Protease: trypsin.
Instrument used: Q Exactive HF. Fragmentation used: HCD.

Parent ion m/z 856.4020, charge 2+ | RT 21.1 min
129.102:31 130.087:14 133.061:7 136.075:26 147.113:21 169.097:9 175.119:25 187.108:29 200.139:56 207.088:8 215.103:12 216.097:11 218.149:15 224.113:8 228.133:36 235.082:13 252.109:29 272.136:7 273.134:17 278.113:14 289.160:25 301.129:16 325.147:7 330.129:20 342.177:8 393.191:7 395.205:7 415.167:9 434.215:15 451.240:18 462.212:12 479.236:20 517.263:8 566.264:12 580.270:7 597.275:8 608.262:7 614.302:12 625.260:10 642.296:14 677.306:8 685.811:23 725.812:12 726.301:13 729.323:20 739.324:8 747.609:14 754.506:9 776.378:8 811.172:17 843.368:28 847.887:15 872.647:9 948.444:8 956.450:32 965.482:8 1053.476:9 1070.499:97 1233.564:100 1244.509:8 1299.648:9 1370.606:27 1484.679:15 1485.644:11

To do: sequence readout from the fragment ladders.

The precursor appears at m/z 856.4020 with charge 2+; its neutral mass is 1710.789 Da.

y-ion ladder, read starting at the C-terminus, from H2O plus a proton (19.018):
y1 175.119: +156.101 = R
y2 289.160: +114.041 = N
y4 566.264: +277.104 = a gap (could be N + Y, in either order)
y5 729.323: +163.059 = Y
y6 843.368: +114.045 = N
y7 956.450: +113.082 = L/I
y8 1070.499: +114.049 = N
y9 1233.564: +163.065 = Y
y10 1370.606: +137.042 = H
Remaining mass between the last y ion and MH+: 341.19 = an unresolved gap

Start at 1.007 (a proton) and follow the b series from the N-terminus:
b2 228.133: +227.126 = a gap (could be A + R, or L/I + N, or Q + V, in either order)
b3 342.177: +114.044 = N
b4 479.236: +137.059 = H
b5 642.296: +163.060 = Y

That gives {227.126}NHYNLNY{277.104}NR; these steps do not settle the rest. Leu and Ile weigh the same, so both are written L.

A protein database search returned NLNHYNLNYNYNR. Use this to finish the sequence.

227.126: NL, 227.127 by calculation
277.104: NY, 277.106 by calculation
Peptide mass: 1710.786 Da (calculated).

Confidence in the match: confident
Peak labels:
ion	m/z
y1	175.12
y2	289.16
y4	566.26
y5	729.32
y6	843.37
y7	956.45
y8	1070.50
y9	1233.56
y10	1370.61
y10++	685.81
y11	1484.68
b2	228.13
b3	342.18
b4	479.24
b5	642.30
y2-NH3	272.14
y3-H2O	434.22
y8-NH3	1053.48
y10-NH3++	677.31
b3-NH3	325.15
b4-NH3	462.21
b5-NH3	625.26
b6-NH3	739.32
a2	200.14
a4	451.24
a5	614.30
p-NH3++	847.89
internal-NH-CO	224.11
internal-NH	252.11
internal-HY-CO	273.13
internal-YN	278.11
internal-HY	301.13
internal-NHY	415.17
immonium Y	136.08